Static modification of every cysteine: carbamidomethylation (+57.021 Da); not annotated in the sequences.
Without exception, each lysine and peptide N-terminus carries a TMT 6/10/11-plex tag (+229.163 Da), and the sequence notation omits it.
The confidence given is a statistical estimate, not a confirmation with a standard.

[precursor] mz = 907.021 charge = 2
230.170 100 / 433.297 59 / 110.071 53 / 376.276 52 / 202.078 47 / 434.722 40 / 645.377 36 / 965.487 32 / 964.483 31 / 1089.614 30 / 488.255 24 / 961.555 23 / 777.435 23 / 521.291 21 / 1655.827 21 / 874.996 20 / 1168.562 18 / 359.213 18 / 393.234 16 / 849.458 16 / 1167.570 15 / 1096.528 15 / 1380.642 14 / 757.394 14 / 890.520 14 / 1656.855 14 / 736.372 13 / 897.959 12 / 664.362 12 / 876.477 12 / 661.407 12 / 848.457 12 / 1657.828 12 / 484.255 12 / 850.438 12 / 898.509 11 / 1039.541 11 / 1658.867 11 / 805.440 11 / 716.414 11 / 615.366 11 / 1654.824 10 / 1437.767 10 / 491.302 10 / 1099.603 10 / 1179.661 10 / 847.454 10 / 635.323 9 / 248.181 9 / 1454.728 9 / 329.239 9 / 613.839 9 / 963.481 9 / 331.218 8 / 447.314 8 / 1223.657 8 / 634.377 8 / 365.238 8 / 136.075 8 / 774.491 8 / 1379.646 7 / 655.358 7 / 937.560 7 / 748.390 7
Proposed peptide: YQLGNAYLAVDK (high)
Mods: only the fixed ones | Formula: C78[13C]8H135N17[15N]2O23 | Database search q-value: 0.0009 | Neutral mass: 1812.027 Da | Cleavage: one end was not made by the enzyme
Ions assigned: {"376.276": "y1", "491.302": "y2", "661.407": "y4", "774.491": "y5", "937.560": "y6", "1179.661": "y9", "393.234": "b1", "521.291": "b2", "634.377": "b3", "805.440": "b5", "876.477": "b6", "1039.541": "b7", "1223.657": "b9", "1437.767": "b11", "365.238": "a1", "898.509": "precursor-17^2+", "136.075": "Y immonium", "230.170": "cleaved tag"}

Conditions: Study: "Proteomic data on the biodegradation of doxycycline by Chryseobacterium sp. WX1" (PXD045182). The origin of the sample is Chryseobacterium sp. P567. Recorded for this sample: strain: WX1; material: cells; time: 24 h; medium: doxycycline degradation medium. Proteins were cut into peptides with trypsin. The fragmentation method was HCD, and the measurements were made on Orbitrap Exploris 480.